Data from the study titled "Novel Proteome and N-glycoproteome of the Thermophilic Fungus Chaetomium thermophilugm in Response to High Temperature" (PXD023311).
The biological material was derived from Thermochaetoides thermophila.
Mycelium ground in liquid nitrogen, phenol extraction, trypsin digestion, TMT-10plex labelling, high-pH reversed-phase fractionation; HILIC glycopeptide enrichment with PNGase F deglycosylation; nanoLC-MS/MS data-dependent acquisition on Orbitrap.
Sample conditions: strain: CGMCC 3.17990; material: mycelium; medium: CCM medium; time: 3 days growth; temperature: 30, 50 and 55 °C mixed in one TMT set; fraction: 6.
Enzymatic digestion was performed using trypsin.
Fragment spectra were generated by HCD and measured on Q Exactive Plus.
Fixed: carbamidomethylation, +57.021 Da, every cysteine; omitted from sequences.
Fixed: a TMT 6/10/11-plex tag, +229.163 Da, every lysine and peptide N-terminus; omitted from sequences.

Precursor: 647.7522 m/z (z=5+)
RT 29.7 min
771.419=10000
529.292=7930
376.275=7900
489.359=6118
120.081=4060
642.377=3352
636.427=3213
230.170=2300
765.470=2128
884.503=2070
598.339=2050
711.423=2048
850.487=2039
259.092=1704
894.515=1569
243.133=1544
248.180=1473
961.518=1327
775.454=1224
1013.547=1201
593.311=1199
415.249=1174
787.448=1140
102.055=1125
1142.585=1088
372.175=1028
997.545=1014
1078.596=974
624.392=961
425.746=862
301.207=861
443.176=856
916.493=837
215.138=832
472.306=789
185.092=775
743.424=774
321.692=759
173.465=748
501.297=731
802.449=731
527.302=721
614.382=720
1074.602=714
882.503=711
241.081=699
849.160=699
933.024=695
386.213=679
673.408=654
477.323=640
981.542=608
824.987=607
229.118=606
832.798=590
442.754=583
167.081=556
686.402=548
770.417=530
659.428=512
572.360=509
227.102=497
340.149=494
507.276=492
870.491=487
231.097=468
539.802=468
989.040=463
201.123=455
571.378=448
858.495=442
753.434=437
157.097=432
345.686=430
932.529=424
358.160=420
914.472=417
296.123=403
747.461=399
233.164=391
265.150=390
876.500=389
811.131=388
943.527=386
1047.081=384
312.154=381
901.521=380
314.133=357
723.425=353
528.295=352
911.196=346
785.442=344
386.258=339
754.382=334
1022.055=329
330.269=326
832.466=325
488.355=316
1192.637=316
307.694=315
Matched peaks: 771.419 -> b5, 529.292 -> b3, 376.275 -> y1, 489.359 -> y2, 120.081 -> immonium F, 642.377 -> b4, 636.427 -> y3, 230.170 -> intact tag, 765.470 -> y4, 884.503 -> b6, 259.092 -> EE internal, 894.515 -> y5, 243.133 -> LE internal, 775.454 -> y9^2, 1013.547 -> b7, 415.249 -> b2, 102.055 -> immonium E, 1142.585 -> b8, 372.175 -> EIE internal, 997.545 -> y13^2, 1078.596 -> y7, 301.207 -> b1, 443.176 -> PSEE internal, 215.138 -> LE-28 internal, 472.306 -> KN internal, 185.092 -> PS internal, 743.424 -> a5, 501.297 -> a3, 614.382 -> a4, 882.503 -> y11^2, 241.081 -> EE-18 internal, 933.024 -> y12^2, 673.408 -> TDVK internal, 981.542 -> y6, 824.987 -> y10^2, 229.118 -> EV internal, 167.081 -> PS-18 internal, 686.402 -> DVKN internal, 572.360 -> DVK internal, 340.149 -> EEV-18 internal, 231.097 -> ET internal, 539.802 -> y7^2, 989.040 -> y13-17^2, 201.123 -> EV-28 internal, 571.378 -> VKN internal, 157.097 -> PS-28 internal, 358.160 -> EEV internal, 296.123 -> PSE-18 internal, 747.461 -> y4-18, 876.500 -> y5-18, 1047.081 -> y14^2, 314.133 -> PSE internal, 1022.055 -> b14^2, 1192.637 -> y8
Sequence: ANNLEIEEVETDVKNPSEEFLK
Certainty: 99%
Calculated monoisotopic mass: 3233.7276 Da
Matched intensity: 72%
Cleavages seen: 21 of 21
Protein: Elongation factor 1-gamma-like protein (CTHT_0067860, G0SGX0)